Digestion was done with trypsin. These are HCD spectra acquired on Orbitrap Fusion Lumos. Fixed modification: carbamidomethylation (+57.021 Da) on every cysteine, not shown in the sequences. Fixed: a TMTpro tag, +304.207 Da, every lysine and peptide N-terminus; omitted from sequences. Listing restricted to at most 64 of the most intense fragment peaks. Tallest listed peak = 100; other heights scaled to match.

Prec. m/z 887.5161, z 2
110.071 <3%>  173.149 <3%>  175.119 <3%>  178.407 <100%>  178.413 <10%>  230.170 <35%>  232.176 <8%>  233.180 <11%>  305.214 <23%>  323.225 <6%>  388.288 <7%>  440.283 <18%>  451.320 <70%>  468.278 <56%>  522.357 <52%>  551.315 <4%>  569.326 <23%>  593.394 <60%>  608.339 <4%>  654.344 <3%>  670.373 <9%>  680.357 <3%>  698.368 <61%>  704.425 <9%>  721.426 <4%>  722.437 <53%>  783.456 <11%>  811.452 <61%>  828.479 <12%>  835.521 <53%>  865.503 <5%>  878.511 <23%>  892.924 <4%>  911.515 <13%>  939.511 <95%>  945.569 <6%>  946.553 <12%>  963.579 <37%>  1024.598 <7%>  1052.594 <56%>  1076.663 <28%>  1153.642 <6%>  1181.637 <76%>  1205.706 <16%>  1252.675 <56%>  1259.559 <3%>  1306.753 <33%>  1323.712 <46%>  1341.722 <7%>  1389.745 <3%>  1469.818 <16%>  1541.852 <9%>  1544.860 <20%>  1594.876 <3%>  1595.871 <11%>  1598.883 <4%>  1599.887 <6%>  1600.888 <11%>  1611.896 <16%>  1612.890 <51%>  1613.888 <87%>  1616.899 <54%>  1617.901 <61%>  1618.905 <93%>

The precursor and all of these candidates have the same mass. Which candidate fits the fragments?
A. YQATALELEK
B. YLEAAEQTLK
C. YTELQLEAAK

C, that is, YTELQLEAAK.

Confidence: firm, 99%
Annotation:
mz,ion
305.214,tag ion
440.283,a1
451.320,y1
468.278,b1
522.357,y2
551.315,b2-H2O
569.326,b2
593.394,y3
670.373,a3
680.357,b3-H2O
698.368,b3
704.425,y4-H2O
722.437,y4
783.456,a4
811.452,b4
835.521,y5
878.511,parent-H2O++
911.515,a5
939.511,b5
945.569,y6-H2O
946.553,y6-NH3
963.579,y6
1024.598,a6
1052.594,b6
1076.663,y7
1153.642,a7
1181.637,b7
1205.706,y8
1252.675,b8
1306.753,y9
1323.712,b9